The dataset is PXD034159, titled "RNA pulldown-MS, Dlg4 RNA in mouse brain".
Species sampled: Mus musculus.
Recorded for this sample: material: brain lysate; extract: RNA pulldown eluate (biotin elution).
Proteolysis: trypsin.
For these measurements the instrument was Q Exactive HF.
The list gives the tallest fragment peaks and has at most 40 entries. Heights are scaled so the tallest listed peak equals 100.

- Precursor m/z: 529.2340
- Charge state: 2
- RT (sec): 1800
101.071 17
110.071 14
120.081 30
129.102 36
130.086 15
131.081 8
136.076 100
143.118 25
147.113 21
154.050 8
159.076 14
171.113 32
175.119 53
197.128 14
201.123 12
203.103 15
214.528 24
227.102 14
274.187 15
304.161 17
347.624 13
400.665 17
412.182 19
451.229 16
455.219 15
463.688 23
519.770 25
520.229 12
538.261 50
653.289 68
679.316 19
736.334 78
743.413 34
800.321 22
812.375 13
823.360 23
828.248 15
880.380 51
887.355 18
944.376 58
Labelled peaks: [(175.119, "y1"), (304.161, "y2"), (451.229, "y3"), (538.261, "y4"), (653.289, "y5"), (800.321, "y6"), (400.665, "y6^2"), (887.355, "y7"), (944.376, "y8"), (171.113, "b2"), (823.360, "y7-CH4SO"), (880.380, "y8-CH4SO"), (463.688, "y8-H2O^2"), (143.118, "a2"), (520.229, "precursor-H2O^2"), (120.081, "immonium F")]
Proposed sequence: LGSM(+15.99)DSFER (prob. 99%)
Modifications: oxidation on M4
Elemental formula: C43H68N12O17S
Monoisotopic mass: 1056.4546 Da
Precursor error: -1.1 ppm
Intensity explained: 48%
Bonds covered: 8 of 8
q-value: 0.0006
Protein match: TBC1 domain family member 4 (Tbc1d4, Q8BYJ6)
Residues: 593-601
Neutral mass: 1056.453 Da